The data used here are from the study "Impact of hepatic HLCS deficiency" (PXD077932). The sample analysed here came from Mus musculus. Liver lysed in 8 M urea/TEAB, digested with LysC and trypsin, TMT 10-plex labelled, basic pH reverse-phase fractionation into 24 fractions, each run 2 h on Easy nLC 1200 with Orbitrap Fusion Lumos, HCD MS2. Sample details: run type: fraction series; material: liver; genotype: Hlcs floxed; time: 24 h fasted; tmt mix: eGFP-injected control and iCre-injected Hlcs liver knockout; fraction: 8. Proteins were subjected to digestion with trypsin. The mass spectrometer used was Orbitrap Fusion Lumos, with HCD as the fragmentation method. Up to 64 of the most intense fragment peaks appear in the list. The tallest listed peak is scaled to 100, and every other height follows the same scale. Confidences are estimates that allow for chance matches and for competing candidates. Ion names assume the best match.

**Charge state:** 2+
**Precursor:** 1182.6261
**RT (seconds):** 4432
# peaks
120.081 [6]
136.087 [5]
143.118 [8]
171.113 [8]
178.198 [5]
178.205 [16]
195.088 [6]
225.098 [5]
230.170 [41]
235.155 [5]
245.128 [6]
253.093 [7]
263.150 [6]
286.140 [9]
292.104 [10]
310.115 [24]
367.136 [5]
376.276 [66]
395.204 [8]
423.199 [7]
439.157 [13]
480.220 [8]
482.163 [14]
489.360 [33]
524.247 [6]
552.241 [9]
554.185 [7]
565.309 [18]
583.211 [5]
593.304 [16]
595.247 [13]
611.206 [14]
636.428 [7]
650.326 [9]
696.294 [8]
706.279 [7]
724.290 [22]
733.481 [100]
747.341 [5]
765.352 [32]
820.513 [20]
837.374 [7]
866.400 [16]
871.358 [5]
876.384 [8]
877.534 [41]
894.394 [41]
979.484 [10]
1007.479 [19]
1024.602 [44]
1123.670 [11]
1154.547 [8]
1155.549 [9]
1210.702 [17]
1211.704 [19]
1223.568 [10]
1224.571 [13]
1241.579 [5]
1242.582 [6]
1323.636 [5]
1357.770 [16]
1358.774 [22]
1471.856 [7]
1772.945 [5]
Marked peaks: 120.081 = Imm-F | 143.118 = a2 | 171.113 = b2 | 195.088 = int(HG) | 225.098 = int(DH-CO) | 230.170 = whole tag | 245.128 = int(PF) | 253.093 = int(DH) | 286.140 = int(IGD) | 310.115 = int(GDH) | 367.136 = int(GDHG) | 376.276 = y1 | 423.199 = int(IGDH) | 439.157 = int(HGDE) | 489.360 = y2 | 565.309 = a6 | 593.304 = b6 | 636.428 = y3 | 650.326 = b7 | 733.481 = y4 | 747.341 = b8-H2O | 765.352 = b8 | 820.513 = y5 | 866.400 = a9 | 876.384 = b9-H2O | 877.534 = y6 | 894.394 = b9 | 979.484 = a10 | 1007.479 = b10 | 1024.602 = y7 | 1123.670 = y8 | 1154.547 = b11 | 1155.549 = b11+i | 1210.702 = y9 | 1211.704 = y9+i | 1223.568 = b12-H2O | 1224.571 = b12-H2O+i | 1241.579 = b12 | 1242.582 = b12+i | 1357.770 = y10 | 1358.774 = y10+i
Sequences that fit: {"AVIGDHGDEIFSVFGSPFLK[+229.1629]": "99%"}
PTMs: a TMT 6/10/11-plex tag on K20 | Elemental formula: C108[13C]4H167N24[15N]O31 | Mass error: +0.5 ppm | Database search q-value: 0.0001 | Protein: Carboxylesterase 1D (Ces1d, Q8VCT4) | Species: Mus musculus | Measured neutral mass: 2363.238 Da | Residues whose order the peaks leave open: A1-V2, I3-H6